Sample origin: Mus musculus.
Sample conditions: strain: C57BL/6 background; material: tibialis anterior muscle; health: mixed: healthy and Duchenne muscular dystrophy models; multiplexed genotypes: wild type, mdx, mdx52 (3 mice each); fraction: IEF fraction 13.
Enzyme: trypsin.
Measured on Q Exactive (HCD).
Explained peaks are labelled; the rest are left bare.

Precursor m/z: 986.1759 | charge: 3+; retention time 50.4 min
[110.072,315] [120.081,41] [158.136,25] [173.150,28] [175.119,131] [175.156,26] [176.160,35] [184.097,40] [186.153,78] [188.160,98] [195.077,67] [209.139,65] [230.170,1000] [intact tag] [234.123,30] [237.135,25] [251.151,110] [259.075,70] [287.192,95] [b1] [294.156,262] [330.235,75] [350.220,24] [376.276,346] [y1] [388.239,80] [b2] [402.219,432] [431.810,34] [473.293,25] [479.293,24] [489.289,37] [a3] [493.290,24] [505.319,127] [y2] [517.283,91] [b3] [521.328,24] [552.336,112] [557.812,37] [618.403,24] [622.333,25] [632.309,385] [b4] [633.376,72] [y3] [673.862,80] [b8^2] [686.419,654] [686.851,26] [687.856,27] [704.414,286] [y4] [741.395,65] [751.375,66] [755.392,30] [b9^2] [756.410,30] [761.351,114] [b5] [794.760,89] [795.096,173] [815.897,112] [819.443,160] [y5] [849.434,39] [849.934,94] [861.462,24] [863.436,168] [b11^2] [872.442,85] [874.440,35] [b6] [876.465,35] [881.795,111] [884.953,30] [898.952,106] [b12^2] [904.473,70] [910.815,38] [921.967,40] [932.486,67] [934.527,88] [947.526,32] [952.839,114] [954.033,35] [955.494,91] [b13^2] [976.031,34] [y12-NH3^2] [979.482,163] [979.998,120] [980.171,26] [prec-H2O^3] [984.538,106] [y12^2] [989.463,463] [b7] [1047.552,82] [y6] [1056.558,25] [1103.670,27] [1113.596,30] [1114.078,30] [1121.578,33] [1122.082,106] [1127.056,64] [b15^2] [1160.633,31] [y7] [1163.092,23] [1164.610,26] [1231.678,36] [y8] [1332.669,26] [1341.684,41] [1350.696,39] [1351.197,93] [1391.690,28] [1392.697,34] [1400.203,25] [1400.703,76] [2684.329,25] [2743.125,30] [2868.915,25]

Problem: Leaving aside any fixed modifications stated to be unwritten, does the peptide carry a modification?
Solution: Yes, as follows: a TMT 6/10/11-plex tag on the N-terminus, a TMT 6/10/11-plex tag on K8, succinylation on K14 and a TMT 6/10/11-plex tag on K19.

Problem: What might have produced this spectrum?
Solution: [TMT6plex]-GTEDELDK[TMT6plex]YSEALK[Succinyl]DAQEK[TMT6plex] (prob. 90%)

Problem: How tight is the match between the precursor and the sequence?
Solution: Calculation gives m/z 986.1796, hence an error of -3.7 ppm.

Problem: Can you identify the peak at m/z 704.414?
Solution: Assignment for m/z 704.414: y4, i.e. the last 4 residues (AQEK), charge 1+.

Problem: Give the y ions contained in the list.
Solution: y1, y2, y3, y4, y5, y6, y7, y8 and y12.